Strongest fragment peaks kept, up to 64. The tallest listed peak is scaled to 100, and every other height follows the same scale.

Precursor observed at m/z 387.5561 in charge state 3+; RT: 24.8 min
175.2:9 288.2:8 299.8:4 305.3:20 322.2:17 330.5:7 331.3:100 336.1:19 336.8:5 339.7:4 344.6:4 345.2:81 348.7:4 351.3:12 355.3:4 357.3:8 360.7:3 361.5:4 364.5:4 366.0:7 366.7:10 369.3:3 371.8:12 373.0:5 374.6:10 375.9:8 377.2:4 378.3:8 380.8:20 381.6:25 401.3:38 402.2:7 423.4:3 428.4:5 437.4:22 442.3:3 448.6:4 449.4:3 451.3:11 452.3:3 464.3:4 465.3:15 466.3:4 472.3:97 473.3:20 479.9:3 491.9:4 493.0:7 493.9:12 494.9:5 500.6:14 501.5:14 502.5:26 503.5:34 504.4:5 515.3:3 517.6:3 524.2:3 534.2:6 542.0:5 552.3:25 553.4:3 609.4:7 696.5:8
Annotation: 175.2 y1 +R | 288.2 y2 +I | 401.3 y3 +L | 472.3 y4 +A | 609.4 y5 +H | 305.3 y5++ | 696.5 y6 +S | 348.7 y6++ | 465.3 b1 +[+304.2071]-C[+57.0215] | 552.3 b2 +S | 345.2 b3++ +H | 380.8 b4++ +A | 493.9 b6++ +LI | 534.2 b2-H2O | 371.8 b4-H2O++ | 437.4 b5++ or a1 | 381.6 p-H2O+++ | 402.2 y3 13C | 466.3 b1 13C | 473.3 y4 13C | 553.4 b2 13C
Putative peptide: [+304.2071]-C[+57.0215]SHALIR [secure, 99%]
Chemical formula: C43[13C]7H86N14[15N]2O13S
Calculated mass: 1159.6457 Da
Precursor error: +0.7 ppm
Intensity explained: 52%
Protein match: Putative hydrolase DDAH2 (DDAH2, O95865)
Location: 11-17
Precursor neutral mass: 1159.646 Da

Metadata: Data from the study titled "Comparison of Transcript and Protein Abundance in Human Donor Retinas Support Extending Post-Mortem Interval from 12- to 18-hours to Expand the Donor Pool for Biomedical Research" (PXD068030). Biological source: Homo sapiens. Digest: trypsin. The instrument in this experiment was Orbitrap Eclipse; ions were fragmented by CID. The fragment scans are low resolution (about ±0.5 m/z).